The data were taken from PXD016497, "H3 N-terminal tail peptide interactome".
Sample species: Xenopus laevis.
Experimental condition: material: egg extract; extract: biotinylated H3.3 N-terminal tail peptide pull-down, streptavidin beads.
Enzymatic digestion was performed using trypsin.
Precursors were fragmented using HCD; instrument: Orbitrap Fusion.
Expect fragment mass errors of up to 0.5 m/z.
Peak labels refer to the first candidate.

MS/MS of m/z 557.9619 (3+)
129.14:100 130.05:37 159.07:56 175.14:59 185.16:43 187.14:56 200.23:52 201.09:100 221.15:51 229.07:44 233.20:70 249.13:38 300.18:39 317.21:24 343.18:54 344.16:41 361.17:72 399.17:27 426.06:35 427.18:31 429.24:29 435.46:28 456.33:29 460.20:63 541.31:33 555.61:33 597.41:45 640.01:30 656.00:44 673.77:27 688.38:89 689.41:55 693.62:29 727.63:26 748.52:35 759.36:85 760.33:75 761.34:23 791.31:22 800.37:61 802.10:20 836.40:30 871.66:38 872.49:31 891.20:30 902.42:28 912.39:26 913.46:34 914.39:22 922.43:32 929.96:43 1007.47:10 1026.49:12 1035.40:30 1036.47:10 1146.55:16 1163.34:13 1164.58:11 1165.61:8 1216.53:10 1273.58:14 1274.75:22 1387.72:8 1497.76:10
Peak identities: Imm-W at 159.07, y1 at 175.14, a2 at 201.09, b2 at 229.07, b3 or b7^2 at 343.18, y2 at 361.17, b4 at 456.33, y3 at 460.20, y4-H2O at 541.31, y5 at 688.38, y6 at 759.36, b8 at 800.37, b9 at 913.46, b9+i at 914.39, y11 at 1216.53, b14 at 1497.76
Best match: VENISAADIAEVVWR (prob. 99%)
Modified residues: none
Explained intensity: 34%
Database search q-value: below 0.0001